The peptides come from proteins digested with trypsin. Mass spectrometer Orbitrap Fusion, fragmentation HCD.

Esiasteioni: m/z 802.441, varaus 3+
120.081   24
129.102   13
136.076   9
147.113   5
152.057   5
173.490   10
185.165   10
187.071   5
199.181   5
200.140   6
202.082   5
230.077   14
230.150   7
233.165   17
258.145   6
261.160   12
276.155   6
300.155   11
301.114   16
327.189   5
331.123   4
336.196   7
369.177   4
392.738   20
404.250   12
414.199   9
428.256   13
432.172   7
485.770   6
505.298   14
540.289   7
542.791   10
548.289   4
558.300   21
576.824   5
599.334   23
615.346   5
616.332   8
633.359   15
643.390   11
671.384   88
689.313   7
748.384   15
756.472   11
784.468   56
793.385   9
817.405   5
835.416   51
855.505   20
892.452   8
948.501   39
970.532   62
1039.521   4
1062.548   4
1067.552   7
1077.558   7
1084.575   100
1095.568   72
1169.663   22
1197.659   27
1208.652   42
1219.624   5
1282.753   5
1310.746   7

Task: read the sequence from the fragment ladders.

The precursor's neutral mass is 2404.301 Da, given m/z 802.441 and charge 3+.

y series, read from the C-terminus, beginning at water plus a proton (19.018):
y1 147.113: +128.095 = K
y2 276.155: +129.042 = E
y3 404.250: +128.095 = K
y4 505.298: +101.048 = T
y5 633.359: +128.061 = Q
y6 748.384: +115.025 = D
y7 835.416: +87.032 = S
y8 948.501: +113.085 = L/I
y9 1095.568: +147.067 = F
y10 1208.652: +113.084 = L/I
Step from the final y ion to the whole peptide (MH+): 1196.66 = a stretch that the mass alone does not identify

In the b series, reading runs from the N-terminus and begins at a proton (1.007):
b ion 558.300: +557.293 = a stretch that the mass alone does not identify
b ion 671.384: +113.084 = L/I
b ion 784.468: +113.084 = L/I
b ion 855.505: +71.037 = A
b ion 970.532: +115.027 = D
b ion 1084.575: +114.043 = N
b ion 1197.659: +113.084 = L/I
b ion 1310.746: +113.087 = L/I

Putting the steps together: (557.293 Da)LLADNLLFLSDQTKEK. This is not a full sequence. L is written for L/I.

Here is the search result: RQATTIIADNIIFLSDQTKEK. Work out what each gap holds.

Gap 557.293 -> RQATT (557.292)
Peptide mass: 2404.296 Da (calculated).

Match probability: 0.99
Peak identities: 120.08 [Imm-F]; 129.10 [y1-H2O]; 147.11 [y1]; 187.07 [internal AD]; 202.08 [internal DN-CO]; 230.08 [internal DN]; 230.15 [internal TK]; 233.17 [internal IF-CO]; 258.15 [y2-H2O]; 261.16 [internal IF]; 276.16 [y2]; 300.16 [internal IAD]; 301.11 [internal ADN]; 327.19 [b6-H2O(2+)]; 331.12 [internal SDQ]; 336.20 [b6(2+)]; 392.74 [b7(2+)]; 404.25 [y3]; 414.20 [internal IADN]; 428.26 [b8(2+)]; 432.17 [internal SDQT]; 485.77 [b9(2+)]; 505.30 [y4]; 540.29 [b5-H2O]; 542.79 [b10(2+)]; 548.29 [y9(2+)]; 558.30 [b5]; 599.33 [b11(2+)]; 615.35 [y5-H2O]; 616.33 [y5-NH3]; 633.36 [y5]; 643.39 [a6]; 671.38 [b6]; 748.38 [y6]; 756.47 [a7]; 784.47 [b7]; 817.41 [y7-H2O]; 835.42 [y7]; 855.51 [b8]; 948.50 [y8]; 970.53 [b9]; 1067.55 [b10-NH3]; 1077.56 [y9-H2O]; 1084.58 [b10]; 1095.57 [y9]; 1169.66 [a11]; 1197.66 [b11]; 1208.65 [y10]; 1282.75 [a12]; 1310.75 [b12]